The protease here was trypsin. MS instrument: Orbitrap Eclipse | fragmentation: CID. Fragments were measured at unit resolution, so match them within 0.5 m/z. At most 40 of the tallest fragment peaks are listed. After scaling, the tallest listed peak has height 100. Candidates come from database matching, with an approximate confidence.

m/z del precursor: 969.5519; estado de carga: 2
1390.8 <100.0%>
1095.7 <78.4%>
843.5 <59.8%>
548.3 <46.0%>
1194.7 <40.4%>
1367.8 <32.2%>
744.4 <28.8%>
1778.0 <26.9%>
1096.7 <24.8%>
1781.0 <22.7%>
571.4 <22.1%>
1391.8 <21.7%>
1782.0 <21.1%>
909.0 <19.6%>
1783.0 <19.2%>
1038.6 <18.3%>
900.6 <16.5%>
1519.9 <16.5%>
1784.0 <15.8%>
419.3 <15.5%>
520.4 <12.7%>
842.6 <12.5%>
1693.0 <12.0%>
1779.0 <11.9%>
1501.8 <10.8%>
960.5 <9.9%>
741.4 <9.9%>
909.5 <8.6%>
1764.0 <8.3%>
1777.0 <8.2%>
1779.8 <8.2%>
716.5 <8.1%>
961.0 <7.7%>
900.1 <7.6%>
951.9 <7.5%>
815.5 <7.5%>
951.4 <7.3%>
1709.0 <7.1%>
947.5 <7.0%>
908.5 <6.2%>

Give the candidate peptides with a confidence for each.
[TMTpro]-NEPVVGPVTGLPVEAR
Confidence in the match: very high, 99%

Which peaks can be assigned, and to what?
419.3 = b1, 520.4 = a2, 548.3 = b2, 571.4 = y5, 716.5 = a4, 741.4 = y7, 744.4 = b4, 815.5 = a5, 842.6 = y8, 843.5 = b5, 900.6 = b6, 960.5 = prec-H2O++, 1038.6 = y10, 1095.7 = y11, 1194.7 = y12, 1367.8 = b11, 1390.8 = y14, 1391.8 = y14 M+1, 1501.8 = y15-H2O, 1519.9 = y15, 1693.0 = b14, 1764.0 = b15

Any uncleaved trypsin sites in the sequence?
Zero.

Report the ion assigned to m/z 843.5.
Identity of m/z 843.5: b5 - the first 5 residues (NEPVV), charge 1+.